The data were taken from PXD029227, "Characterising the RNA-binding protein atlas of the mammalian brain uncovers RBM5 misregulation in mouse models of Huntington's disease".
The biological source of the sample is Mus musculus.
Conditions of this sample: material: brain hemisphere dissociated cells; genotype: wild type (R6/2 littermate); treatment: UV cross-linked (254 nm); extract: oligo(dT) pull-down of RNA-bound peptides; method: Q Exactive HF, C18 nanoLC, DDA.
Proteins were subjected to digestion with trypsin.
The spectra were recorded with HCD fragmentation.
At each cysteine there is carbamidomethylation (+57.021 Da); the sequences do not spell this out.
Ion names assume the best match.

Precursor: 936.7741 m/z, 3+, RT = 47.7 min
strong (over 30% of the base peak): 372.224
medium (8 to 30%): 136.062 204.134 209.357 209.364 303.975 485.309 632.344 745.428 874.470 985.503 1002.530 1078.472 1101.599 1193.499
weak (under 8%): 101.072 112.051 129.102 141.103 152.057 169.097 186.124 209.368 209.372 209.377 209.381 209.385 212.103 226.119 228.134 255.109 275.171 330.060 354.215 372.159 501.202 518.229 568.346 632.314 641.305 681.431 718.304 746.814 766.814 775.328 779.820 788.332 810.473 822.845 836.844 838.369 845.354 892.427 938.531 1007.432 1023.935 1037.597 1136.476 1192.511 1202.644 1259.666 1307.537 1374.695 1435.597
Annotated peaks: 204.134 is y2 +GK, 275.171 is y3 +A, 372.224 is y4 +P, 485.309 is y5 +I, 632.344 is y6 +M(+15.99), 745.428 is y7 +I, 874.470 is y8 +E, 1002.530 is y9 +Q, 1101.599 is y10 +V, 1202.644 is y11 +T, 1259.666 is y12 +G, 212.103 is b3 +GGP, 641.305 is b7, 1007.432 is b10 +HDN, 1078.472 is b11 +A, 1193.499 is b12 +N(+0.98), 1307.537 is b14 +GG, 1435.597 is b15 +Q, 718.304 is b15++, 775.328 is b16++ +N, 129.102 is y1-H2O, 186.124 is y2-H2O, 354.215 is y4-H2O, 568.346 is y6-CH4SO, 681.431 is y7-CH4SO, 810.473 is y8-CH4SO, 938.531 is y9-CH4SO, 985.503 is y9-NH3, 1037.597 is y10-CH4SO, 766.814 is b16-NH3++, 845.354 is b18-H2O++, 1023.935 is b21-NH3++, 141.103 is internal PA-CO, 169.097 is internal PA, 226.119 is internal PAG, 228.134 is internal VQ, 518.229 is internal QEIM(+15.99), 101.072 is Imm-Q
First choice: GGPPGQFHDNAN(+0.98)GGQNGTVQEIM(+15.99)IPAGK
Estimated probability: 95%
Not ruled out: none close
PTMs: deamidation on N12 and oxidation on M23
Formula: C118H182N36O42S
Calculated monoisotopic mass: 2807.2933 Da
Intensity explained: 71%
Cleavages seen: 18 of 27
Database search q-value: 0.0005
Species: Mus musculus
Neutral mass: 2807.300 Da
Order not fixed by the main ion series: G1-P3, P4-F7, H8-N10, G27-K28